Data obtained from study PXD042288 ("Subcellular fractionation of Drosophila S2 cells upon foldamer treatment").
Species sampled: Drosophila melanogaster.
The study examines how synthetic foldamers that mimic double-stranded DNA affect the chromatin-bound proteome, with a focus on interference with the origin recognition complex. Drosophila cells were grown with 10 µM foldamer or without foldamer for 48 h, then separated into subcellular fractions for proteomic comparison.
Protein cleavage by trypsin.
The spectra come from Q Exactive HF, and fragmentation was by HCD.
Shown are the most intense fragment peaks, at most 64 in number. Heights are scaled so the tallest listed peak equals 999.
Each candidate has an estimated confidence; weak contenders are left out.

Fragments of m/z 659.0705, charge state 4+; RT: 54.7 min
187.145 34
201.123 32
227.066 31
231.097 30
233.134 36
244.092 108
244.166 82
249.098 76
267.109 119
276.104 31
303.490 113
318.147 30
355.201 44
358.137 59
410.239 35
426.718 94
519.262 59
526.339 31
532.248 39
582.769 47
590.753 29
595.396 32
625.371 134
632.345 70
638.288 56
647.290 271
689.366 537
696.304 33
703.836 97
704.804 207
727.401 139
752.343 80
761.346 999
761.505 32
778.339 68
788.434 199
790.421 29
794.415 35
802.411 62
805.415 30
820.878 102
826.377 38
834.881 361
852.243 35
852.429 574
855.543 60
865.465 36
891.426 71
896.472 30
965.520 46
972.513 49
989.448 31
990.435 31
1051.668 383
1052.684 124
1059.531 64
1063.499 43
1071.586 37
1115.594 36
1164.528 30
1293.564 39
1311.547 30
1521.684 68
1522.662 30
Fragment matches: 244.17 = y2, 519.26 = y4, 632.35 = y5, 689.37 = y6, 852.43 = y7, 426.72 = y7^2+, 965.52 = y8, 532.25 = b9^2+, 1164.53 = b10, 582.77 = b10^2+, 1293.56 = b11, 647.29 = b11^2+, 703.84 = b12^2+, 1521.68 = b13, 761.35 = b13^2+, 834.88 = b14^2+, 891.43 = b15^2+, 355.20 = y3-NH3, 625.37 = y6-CH4SO, 788.43 = y7-CH4SO, 638.29 = b11-H2O^2+, 752.34 = b13-H2O^2+, 231.10 = internal ET, 276.10 = internal M(+15.99)Q, 318.15 = internal GLM(+15.99)
Best match: LPEGRHDEETELDFIYGLM(+15.99)QPK, probability 0.99
Modifications: oxidation on M19
Precursor error: +1.9 ppm
Explained intensity: 62%
Bond coverage: 11 of 21
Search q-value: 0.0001
Organism: Drosophila melanogaster